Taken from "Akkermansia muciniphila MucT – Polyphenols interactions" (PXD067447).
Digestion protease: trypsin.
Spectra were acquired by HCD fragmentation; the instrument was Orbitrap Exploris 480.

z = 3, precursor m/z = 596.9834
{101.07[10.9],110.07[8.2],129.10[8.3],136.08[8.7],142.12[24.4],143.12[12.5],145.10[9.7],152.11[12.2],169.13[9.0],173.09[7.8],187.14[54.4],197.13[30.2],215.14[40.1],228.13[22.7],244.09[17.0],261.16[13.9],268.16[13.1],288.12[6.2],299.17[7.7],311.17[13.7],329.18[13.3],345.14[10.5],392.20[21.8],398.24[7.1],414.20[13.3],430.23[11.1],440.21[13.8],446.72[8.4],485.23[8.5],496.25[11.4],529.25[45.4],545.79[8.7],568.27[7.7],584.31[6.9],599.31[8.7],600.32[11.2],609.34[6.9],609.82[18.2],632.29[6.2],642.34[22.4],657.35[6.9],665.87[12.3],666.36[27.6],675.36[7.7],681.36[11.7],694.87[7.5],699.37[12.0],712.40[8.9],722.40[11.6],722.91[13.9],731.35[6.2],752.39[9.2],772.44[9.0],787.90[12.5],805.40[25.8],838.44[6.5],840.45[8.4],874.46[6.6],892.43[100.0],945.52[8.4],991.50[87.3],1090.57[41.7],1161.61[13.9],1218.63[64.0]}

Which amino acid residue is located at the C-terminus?
Lysine (K).

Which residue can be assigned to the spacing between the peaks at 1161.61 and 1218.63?
Gap 57.02: glycine (G), residue mass 57.02.

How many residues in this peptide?
The peptide is 18 residues long.

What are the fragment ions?
261.16 is y(3), 392.20 is y(4), 529.25 is y(5), 642.34 is y(6), 805.40 is y(7), 892.43 is y(8), 446.72 is y(8)++, 991.50 is y(9), 496.25 is y(9)++, 1090.57 is y(10), 545.79 is y(10)++, 1161.61 is y(11), 1218.63 is y(12), 609.82 is y(12)++, 666.36 is y(13)++, 694.87 is y(14)++, 752.39 is y(15)++, 787.90 is y(16)++, 838.44 is y(17)++, 215.14 is b(2), 699.37 is b(8), 129.10 is y(1)-H2O, 657.35 is y(13)-H2O++, 197.13 is b(2)-H2O, 268.16 is b(3)-H2O, 440.21 is b(5)-H2O, 681.36 is b(8)-H2O, 187.14 is a(2), 145.10 is int(TA-CO), 173.09 is int(TA), 228.13 is int(GIG), 244.09 is int(ADG), 288.12 is int(TAD), 299.17 is int(GIGA), 345.14 is int(TADG), 110.07 is imm(H), 136.08 is imm(Y)

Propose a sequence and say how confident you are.
LTADGIGAVVSYIHMGGK
How sure: 99%
Another precursor seems to contribute: ANVKDALQVLNSALAAKGWERK (4+), giving 599.31 is b(6), 675.36 is y(5), 712.40 is b(7), 945.52 is y(8)